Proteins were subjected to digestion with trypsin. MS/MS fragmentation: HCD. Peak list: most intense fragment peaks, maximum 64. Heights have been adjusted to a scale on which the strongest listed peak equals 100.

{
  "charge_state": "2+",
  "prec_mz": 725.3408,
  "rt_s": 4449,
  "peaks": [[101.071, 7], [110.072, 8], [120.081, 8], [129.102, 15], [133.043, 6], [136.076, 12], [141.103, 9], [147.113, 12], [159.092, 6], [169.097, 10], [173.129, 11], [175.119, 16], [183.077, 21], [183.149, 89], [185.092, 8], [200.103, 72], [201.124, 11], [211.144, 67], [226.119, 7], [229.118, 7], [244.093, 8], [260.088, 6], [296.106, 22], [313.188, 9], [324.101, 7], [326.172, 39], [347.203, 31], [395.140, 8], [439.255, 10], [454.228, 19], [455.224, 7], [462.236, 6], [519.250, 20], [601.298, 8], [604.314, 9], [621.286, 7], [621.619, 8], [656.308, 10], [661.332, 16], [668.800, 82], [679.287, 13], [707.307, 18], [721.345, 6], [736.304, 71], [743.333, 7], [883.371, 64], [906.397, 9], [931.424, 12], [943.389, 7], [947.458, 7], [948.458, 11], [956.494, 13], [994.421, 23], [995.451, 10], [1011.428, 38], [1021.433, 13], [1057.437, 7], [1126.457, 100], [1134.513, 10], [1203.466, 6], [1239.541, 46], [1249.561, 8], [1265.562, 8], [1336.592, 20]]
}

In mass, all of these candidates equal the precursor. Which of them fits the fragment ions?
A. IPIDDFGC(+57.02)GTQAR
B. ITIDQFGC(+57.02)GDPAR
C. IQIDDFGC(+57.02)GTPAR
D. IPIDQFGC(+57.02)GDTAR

D

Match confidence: 99%
Interpreted peaks: 175.119 (y1), 347.203 (y3), 519.250 (y5), 679.287 (y6), 736.304 (y7), 883.371 (y8), 1011.428 (y9), 1126.457 (y10), 1239.541 (y11), 1336.592 (y12), 668.800 (y12++), 211.144 (b2), 439.255 (b4), 931.424 (b8), 183.149 (a2), 201.124 (int. ID-CO), 229.118 (int. ID), 244.093 (int. DQ), 326.172 (int. PID), 454.228 (int. PIDQ), 601.298 (int. PIDQF), 101.071 (immonium Q), 120.081 (immonium F), 133.043 (immonium C(cam))